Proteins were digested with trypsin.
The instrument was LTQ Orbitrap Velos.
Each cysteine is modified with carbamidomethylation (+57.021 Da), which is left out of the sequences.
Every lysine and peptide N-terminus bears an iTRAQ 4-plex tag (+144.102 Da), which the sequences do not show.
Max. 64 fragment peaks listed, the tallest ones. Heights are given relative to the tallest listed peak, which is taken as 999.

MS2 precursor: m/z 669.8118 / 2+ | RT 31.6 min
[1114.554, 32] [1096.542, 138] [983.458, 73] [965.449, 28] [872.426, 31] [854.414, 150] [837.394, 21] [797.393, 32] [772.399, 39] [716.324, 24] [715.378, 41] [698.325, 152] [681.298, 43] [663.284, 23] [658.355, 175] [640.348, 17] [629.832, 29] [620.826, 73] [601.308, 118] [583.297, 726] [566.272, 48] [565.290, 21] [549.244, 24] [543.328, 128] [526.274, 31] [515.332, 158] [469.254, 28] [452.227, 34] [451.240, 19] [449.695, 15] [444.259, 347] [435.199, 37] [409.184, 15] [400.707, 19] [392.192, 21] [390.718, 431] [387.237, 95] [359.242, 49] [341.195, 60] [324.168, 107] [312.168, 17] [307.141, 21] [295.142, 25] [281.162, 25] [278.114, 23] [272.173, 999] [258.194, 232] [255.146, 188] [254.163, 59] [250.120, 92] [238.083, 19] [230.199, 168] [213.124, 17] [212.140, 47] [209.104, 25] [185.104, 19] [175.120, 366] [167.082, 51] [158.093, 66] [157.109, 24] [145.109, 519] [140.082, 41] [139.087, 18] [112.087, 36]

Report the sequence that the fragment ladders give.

Precursor m/z 669.8118, charge 2+, neutral mass 1337.609 Da.

Take a proton (1.007) as the start and read the b series from the N-terminus:
b1 258.194: +257.187 = L/I with the terminal +144.10
b2 387.237: +129.043 = E
b3 444.259: +57.022 = G
b4 543.328: +99.069 = V
b5 658.355: +115.027 = D
b6 715.378: +57.023 = G
b7 772.399: +57.021 = G
Remainder from the last b ion to MH+ minus water: 548.21 = a gap, left open

Reading, N- to C-terminus: LEGVDGG[548.21] (unresolved stretches are given as masses). Read L as L or I.

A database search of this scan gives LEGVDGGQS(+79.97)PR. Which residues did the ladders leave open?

548.21 = QS(+79.97)PR (calculated 548.211)
Its calculated mass is 1337.610 Da, and the precursor gives 1337.609.

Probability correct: 99%
Assigned peaks: 272.173 y2, 583.297 y6-H3PO4, 145.109 cleaved tag, 175.120 y1, 444.259 b3, 258.194 b1, 255.146 y2-NH3, 658.355 b5, 230.199 a1, 515.332 a4, 698.325 y7-H3PO4, 854.414 y9-H3PO4, 543.328 b4, 387.237 b2, 983.458 y10-H3PO4, 620.826 prec-H3PO4++, 158.093 y1-NH3, 341.195 y3-H3PO4, 254.163 y2-H2O, 359.242 a2, 715.378 b6, 772.399 b7, 112.087 immonium R-NH3, 797.393 y8-H3PO4, 526.274 y5-H3PO4, 469.254 y4-H3PO4, 157.109 y1-H2O, 640.348 b5-H2O